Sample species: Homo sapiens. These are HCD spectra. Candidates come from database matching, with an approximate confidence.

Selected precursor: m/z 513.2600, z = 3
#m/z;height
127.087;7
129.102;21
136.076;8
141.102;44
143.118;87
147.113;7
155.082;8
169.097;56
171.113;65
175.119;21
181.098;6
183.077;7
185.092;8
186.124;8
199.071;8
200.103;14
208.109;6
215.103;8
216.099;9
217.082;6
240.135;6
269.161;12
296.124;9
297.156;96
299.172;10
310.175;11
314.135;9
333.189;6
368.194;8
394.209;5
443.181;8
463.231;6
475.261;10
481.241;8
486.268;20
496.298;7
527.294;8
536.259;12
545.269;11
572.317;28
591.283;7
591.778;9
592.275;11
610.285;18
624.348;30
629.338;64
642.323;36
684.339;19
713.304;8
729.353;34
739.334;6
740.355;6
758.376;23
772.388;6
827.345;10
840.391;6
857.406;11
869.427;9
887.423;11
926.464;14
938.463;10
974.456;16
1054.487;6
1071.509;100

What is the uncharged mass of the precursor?
Neutral mass: 1536.758 Da; formula: (m/z − 1.00728) × 3.

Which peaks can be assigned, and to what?
y4 (475.261), y5 +P (572.317), y6 +G (629.338), y7 +E (758.376), y8 +E (887.423), y9 +S (974.456), y10 +P (1071.509), y10 2+ (536.259), y13 2+ +PAQ (684.339), b2 +VA (171.113), y10-NH3 (1054.487), y11-H2O 2+ (591.283), y11-NH3 2+ (591.778), a2 (143.118), GP-CO internal (127.087), AP-CO internal (141.102), GP internal (155.082), AP internal (169.097), PS internal (185.092), SE-H2O internal (199.071), AQ internal (200.103), SE internal (217.082), APA internal (240.135), PSE-H2O internal (296.124), PAQ internal (297.156), PSE internal (314.135), APAQ internal (368.194), PAQP internal (394.209), PSEE internal (443.181), PAQPS internal (481.241), PAQPSE internal (610.285), y11-NH3 2+ iso1 (592.275)

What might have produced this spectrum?
VAPAQPSEEGPGRKD, probability 99%